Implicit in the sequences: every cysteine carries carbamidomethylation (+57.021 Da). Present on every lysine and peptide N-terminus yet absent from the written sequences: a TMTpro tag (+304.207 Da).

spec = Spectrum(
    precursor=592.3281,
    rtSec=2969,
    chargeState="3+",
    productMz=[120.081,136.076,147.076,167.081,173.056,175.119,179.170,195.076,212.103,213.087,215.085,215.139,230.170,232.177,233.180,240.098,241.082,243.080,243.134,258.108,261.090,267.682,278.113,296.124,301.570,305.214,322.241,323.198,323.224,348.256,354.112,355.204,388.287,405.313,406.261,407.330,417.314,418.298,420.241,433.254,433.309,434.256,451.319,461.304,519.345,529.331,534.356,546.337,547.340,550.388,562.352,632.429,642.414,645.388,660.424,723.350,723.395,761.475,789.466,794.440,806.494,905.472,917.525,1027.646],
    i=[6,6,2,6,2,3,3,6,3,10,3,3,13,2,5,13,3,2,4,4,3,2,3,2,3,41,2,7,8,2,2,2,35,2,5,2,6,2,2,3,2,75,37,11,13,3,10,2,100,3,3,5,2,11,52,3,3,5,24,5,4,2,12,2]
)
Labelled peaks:
y1 451.319
b1 434.256
b2 547.340
b3 660.424
b4 789.466
b5 917.525
y1-H2O 433.309
y4-CH4SO 794.440
b2-H2O 529.331
b3-H2O 642.414
a1 406.261
a2 519.345
a3 632.429
a4 761.475
internal-IE-CO 215.139
internal-EQ-H2O 240.098
internal-EM-H2O 243.080
internal-IE 243.134
internal-EQ 258.108
internal-EM 261.090
intact tag 305.214
Candidate sequences:
- EIIEQM[Oxidation]EMK: 0.65
- EIIEQMEM[Oxidation]K: 0.25
- other: 0.10
Protein match: Exocyst complex component 5 (Exoc5, P97878) | Location: 523-531 | Protein's organism: Rattus norvegicus

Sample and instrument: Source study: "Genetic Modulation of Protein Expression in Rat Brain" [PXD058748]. The sample material stems from Rattus norvegicus. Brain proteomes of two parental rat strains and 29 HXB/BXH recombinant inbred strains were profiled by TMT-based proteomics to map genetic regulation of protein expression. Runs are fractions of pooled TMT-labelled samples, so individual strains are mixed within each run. Sample conditions: material: whole brain. Cleavage enzyme: trypsin. Instrument = Orbitrap Fusion; fragmentation = HCD.